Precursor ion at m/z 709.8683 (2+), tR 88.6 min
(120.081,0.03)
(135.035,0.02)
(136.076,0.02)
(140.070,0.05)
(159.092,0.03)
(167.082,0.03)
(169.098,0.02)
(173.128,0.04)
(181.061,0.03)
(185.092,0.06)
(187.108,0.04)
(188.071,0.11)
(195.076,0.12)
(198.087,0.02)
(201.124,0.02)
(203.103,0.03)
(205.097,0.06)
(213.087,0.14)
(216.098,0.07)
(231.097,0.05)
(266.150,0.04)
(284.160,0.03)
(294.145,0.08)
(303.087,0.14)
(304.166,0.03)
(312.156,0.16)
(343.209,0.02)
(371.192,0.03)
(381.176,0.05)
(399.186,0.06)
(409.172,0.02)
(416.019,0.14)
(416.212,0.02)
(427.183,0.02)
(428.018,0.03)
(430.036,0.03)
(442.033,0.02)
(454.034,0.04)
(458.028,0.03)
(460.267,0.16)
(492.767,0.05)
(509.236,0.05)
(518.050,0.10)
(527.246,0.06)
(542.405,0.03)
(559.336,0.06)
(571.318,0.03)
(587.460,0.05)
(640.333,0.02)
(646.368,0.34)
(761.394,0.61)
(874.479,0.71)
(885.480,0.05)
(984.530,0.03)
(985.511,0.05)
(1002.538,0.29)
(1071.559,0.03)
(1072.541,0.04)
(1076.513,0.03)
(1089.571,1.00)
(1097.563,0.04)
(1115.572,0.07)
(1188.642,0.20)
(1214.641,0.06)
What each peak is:
| m/z | ion |
|---|---|
| 159.092 | W immonium |
| 169.098 | int(VS-H2O) |
| 173.128 | int(TV-CO) |
| 187.108 | int(VS) |
| 198.087 | int(SQ-H2O) |
| 201.124 | int(TV) |
| 203.103 | a2 |
| 205.097 | y1 |
| 213.087 | b2-H2O |
| 216.098 | int(SQ) |
| 231.097 | b2 |
| 304.166 | y2 |
| 312.156 | b3-H2O |
| 343.209 | int(SVR) |
| 399.186 | b4-H2O |
| 416.212 | int(TVSQ) |
| 460.267 | y3 |
| 492.767 | y8-H2O++ |
| 527.246 | b5-H2O |
| 559.336 | y4 |
| 640.333 | b6-H2O |
| 646.368 | y5 |
| 761.394 | y6 |
| 874.479 | y7 |
| 984.530 | y8-H2O |
| 985.511 | y8-NH3 |
| 1002.538 | y8 |
| 1071.559 | y9-H2O |
| 1072.541 | y9-NH3 |
| 1089.571 | y9 |
| 1097.563 | b10-H2O |
| 1115.572 | b10 |
| 1188.642 | y10 |
| 1214.641 | b11 |
Rank 1: ETVSQLDSVRVW
P(correct): 99%
Competing matches: n/a
Precursor error: +1.3 ppm
Matched intensity: 75%
Protein's organism: Homo sapiens

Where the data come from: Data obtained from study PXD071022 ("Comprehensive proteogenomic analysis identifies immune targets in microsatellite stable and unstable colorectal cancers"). Derived from Homo sapiens. Recorded for this sample: material: primary tumor tissue (large intestine); clinical group: colorectal adenocarcinoma; extract: HLA class I peptides (W6/32 immunoprecipitation). A protease was not used on the sample before the peptides were measured. Spectra were acquired on Orbitrap Ascend.